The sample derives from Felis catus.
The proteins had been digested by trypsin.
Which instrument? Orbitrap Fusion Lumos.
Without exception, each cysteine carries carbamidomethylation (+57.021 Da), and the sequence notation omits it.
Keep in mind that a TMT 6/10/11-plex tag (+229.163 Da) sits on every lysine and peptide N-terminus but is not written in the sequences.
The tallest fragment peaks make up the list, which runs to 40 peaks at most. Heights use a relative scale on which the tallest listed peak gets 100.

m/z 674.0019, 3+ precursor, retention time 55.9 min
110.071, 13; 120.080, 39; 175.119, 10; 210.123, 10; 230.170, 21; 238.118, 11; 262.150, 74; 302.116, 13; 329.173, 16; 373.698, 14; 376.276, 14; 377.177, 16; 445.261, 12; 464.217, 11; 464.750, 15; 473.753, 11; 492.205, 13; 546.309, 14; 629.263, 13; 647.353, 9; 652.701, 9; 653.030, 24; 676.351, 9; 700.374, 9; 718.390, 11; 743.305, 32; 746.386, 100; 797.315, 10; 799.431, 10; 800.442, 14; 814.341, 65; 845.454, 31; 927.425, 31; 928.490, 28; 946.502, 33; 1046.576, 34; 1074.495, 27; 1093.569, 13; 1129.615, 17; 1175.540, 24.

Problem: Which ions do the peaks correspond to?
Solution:
110.071: imm. H
120.080: imm. F
175.119: y1
230.170: tag ion
262.150: y2
377.177: y3
445.261: b2
464.217: y8²⁺
492.205: y4
546.309: b3
629.263: y5
718.390: a5
743.305: y6
746.386: b5
797.315: y7-NH3
814.341: y7
845.454: b6
927.425: y8
928.490: b7-H2O
946.502: b7
1074.495: y9
1093.569: b8
1175.540: y10

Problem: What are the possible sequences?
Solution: SQTEAVTFLANHDDSR
Certainty: secure

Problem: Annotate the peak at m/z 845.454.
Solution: m/z 845.454 is due to b6, that is, the first 6 residues (SQTEAV), charge 1+.

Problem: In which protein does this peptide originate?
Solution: ApaG domain-containing protein (POLDIP2, A0ABI8A3A0), residues 221 to 236.

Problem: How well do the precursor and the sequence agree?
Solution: Against the calculated m/z of 674.0026, the error is -1.1 ppm.

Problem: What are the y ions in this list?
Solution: y1, y2, y3, y4, y5, y6, y7, y8, y9 and y10.